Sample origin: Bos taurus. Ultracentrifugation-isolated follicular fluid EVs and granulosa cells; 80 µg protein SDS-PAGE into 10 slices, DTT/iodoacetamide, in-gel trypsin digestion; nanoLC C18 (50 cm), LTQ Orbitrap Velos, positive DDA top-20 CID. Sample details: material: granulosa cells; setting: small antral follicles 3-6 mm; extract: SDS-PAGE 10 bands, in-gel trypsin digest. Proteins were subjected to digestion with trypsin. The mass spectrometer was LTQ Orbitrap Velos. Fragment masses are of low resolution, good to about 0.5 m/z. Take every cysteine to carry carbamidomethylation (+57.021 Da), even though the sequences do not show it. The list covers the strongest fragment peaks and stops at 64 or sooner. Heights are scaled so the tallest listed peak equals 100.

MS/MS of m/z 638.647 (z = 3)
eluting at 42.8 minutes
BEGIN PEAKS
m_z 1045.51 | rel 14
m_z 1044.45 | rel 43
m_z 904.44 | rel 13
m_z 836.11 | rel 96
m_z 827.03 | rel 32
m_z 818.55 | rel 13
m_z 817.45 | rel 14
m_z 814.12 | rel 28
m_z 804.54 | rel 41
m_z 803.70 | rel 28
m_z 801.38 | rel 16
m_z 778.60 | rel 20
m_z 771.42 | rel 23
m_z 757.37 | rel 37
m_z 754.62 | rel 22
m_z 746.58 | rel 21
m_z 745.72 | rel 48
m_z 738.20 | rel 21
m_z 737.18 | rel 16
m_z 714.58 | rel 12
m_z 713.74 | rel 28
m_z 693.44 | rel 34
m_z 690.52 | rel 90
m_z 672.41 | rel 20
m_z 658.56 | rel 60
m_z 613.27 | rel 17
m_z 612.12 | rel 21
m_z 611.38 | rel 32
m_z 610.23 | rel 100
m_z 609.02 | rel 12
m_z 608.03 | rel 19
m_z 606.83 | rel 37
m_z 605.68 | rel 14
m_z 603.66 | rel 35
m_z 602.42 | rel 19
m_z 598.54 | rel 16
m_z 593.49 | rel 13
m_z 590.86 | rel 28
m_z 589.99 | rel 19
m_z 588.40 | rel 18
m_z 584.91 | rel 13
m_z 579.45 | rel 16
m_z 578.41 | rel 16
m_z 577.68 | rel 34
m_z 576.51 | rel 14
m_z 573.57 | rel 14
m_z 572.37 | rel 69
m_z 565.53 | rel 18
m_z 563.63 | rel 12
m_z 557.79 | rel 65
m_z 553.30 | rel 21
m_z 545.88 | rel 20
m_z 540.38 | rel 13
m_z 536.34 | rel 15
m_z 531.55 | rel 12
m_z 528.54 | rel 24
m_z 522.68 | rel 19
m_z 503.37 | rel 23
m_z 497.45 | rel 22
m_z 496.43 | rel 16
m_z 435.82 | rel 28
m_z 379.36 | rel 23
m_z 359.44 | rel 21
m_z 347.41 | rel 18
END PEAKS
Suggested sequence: SGVYQHVSGEIM[+15.9949]GGHAIR
Posterior probability: 0.99
Alternative assignments: nothing close
Mods: oxidation on M12
Theoretical neutral mass: 1912.9214 Da
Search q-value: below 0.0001
Protein match: Cathepsin B (CTSB, P07688)
Position in protein: 264-281
Organism: Bos taurus
Observed mass: 1912.919 Da
Residues whose order the peaks leave open: S1-V3, H6-V7, S8-E10, I17-R18
Peak assignments: 610.23 y6, 836.11 y15^2+, 690.52 y13^2+, 572.37 y11^2+, 557.79 y15^3+, 1044.45 b10, 757.37 y7, 611.38 y6 13C, 814.12 b16^2+, 771.42 b7, 754.62 y14^2+, 553.30 y5, 672.41 b6 or b13-18^2+, 778.60 b15^2+, 522.68 b10^2+, 496.43 y4, 1045.51 b10 13C